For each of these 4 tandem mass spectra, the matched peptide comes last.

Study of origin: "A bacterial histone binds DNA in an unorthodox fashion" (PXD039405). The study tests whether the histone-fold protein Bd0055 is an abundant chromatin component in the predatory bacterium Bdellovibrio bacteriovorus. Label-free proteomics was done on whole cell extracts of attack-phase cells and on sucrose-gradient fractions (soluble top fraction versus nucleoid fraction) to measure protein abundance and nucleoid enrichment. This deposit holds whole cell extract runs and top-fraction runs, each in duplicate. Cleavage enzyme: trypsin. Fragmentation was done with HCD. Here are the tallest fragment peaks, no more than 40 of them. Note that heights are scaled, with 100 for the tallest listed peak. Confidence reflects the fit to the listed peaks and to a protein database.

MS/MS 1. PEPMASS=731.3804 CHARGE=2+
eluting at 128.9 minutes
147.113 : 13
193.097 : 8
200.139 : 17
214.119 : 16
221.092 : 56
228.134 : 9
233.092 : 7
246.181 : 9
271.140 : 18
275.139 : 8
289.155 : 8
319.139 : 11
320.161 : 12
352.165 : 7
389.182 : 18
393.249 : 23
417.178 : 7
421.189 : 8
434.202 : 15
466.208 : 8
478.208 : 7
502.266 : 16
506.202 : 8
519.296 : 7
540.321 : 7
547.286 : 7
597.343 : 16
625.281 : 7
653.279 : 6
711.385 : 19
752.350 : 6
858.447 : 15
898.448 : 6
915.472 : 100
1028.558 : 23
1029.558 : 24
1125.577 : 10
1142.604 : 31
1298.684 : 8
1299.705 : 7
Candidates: {"YGVNLGFNGFFVK": 0.99}
Elemental formula: C72H100N16O17; Theoretical neutral mass: 1460.7452 Da; Backbone bonds with an ion: 12 of 12; Observed mass: 1460.746 Da
Fragment assignments: y1 = 147.113; a2 = 193.097; internal NL-CO = 200.139; internal VN = 214.119; b2 = 221.092; internal NL = 228.134; y2 = 246.181; internal GVN = 271.140; internal GFN = 319.139; b3 = 320.161; internal GFF = 352.165; y3 = 393.249; b4-NH3 = 417.178; b4 = 434.202; internal FNGF = 466.208; a5 = 519.296; y4 = 540.321; b5 = 547.286; y5 = 597.343; y6 = 711.385; y7 = 858.447; y8-NH3 = 898.448; y8 = 915.472; y9 = 1028.558; y9 M+1 = 1029.558; y10-NH3 = 1125.577; y10 = 1142.604; y12 = 1298.684

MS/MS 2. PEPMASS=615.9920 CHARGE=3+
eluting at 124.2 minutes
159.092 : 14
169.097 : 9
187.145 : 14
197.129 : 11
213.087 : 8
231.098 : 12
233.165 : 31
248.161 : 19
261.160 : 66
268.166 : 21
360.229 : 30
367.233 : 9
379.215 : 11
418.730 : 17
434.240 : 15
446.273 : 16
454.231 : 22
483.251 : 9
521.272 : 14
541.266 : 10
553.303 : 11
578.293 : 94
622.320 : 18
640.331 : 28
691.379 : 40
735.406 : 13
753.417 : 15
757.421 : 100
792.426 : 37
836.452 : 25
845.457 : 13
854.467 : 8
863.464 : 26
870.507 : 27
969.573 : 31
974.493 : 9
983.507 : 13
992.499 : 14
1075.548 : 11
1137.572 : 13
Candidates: {"VPAVGESITEATIGSWTK": 0.95}
Elemental formula: C82H132N20O28; Theoretical neutral mass: 1844.9520 Da; Backbone bonds with an ion: 14 of 17; Observed mass: 1844.954 Da
Fragment assignments: imm W = 159.092; internal PA = 169.097; b2 = 197.129; internal TE-H2O = 213.087; internal TE = 231.098; y2 = 248.161; b3 = 268.166; b4 = 367.233; y3 = 434.240; internal PAVGE = 454.231; y4 = 521.272; internal PAVGES = 541.266; b6 = 553.303; y5 = 578.293; b7-H2O = 622.320; b7 = 640.331; y6 = 691.379; b8-H2O = 735.406; b8 = 753.417; y7 = 792.426; b9-H2O = 836.452; y8-H2O = 845.457; b9 = 854.467; y8 = 863.464; y9-H2O = 974.493; b10 = 983.507; y9 = 992.499; y10-H2O = 1075.548; b12-H2O = 1137.572

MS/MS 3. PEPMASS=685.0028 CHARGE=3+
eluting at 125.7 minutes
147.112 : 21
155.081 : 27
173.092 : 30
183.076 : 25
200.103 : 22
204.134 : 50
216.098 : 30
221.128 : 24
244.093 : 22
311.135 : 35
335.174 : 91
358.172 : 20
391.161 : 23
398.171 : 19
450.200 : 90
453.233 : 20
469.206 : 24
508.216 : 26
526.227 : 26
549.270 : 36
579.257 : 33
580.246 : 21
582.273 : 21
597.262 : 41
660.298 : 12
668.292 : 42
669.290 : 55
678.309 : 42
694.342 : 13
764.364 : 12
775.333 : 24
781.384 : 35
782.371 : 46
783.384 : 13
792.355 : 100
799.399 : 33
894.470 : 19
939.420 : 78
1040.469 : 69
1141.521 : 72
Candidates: {"EAQNTAALLTTFNEVDMGK": 0.99}
Elemental formula: C87H141N23O32S; Theoretical neutral mass: 2051.9834 Da; Backbone bonds with an ion: 11 of 18; Observed mass: 2051.987 Da
Fragment assignments: y1 = 147.112; a2 = 173.092; b2-H2O = 183.076; internal AQ = 200.103; y2 = 204.134; internal NT = 216.098; internal NE = 244.093; b3-H2O = 311.135; y3 = 335.174; internal NTAA = 358.172; internal FNE = 391.161; y4 = 450.200; b5-H2O = 526.227; y5 = 549.270; b6-H2O = 597.262; y6-H2O = 660.298; b7-H2O = 668.292; b7-NH3 = 669.290; y6 = 678.309; y7-NH3 = 775.333; b8-H2O = 781.384; b8-NH3 = 782.371; y7 = 792.355; b8 = 799.399; b9-H2O = 894.470; y8 = 939.420; y9 = 1040.469; y10 = 1141.521

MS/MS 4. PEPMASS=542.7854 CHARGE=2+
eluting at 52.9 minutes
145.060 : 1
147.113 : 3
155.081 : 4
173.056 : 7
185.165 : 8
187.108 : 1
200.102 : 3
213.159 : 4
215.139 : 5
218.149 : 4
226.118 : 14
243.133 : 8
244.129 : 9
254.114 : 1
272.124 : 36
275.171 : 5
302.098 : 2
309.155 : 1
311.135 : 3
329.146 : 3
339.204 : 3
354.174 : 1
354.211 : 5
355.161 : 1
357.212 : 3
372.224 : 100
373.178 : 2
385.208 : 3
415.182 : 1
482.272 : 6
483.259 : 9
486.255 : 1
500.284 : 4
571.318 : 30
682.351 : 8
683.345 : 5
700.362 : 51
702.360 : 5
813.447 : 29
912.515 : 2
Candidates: {"GDVLEAQPGAK": 0.90}
Elemental formula: C46H77N13O17; Theoretical neutral mass: 1083.5560 Da; Backbone bonds with an ion: 9 of 10; Observed mass: 1083.556 Da
Fragment assignments: a2 = 145.060; y1 = 147.113; internal PG = 155.081; b2 = 173.056; internal VL-CO = 185.165; internal AQ = 200.102; internal VL = 213.159; internal LE-CO = 215.139; y2 = 218.149; internal QP = 226.118; internal LE = 243.133; a3 = 244.129; b3-H2O = 254.114; b3 = 272.124; y3 = 275.171; internal EAQ-H2O = 311.135; internal EAQ = 329.146; internal AQPG = 354.174; y4-H2O = 354.211; a4 = 357.212; y4 = 372.224; b4 = 385.208; y5-NH3 = 483.259; y5 = 500.284; y6 = 571.318; y7-H2O = 682.351; y7 = 700.362; y8 = 813.447; y9 = 912.515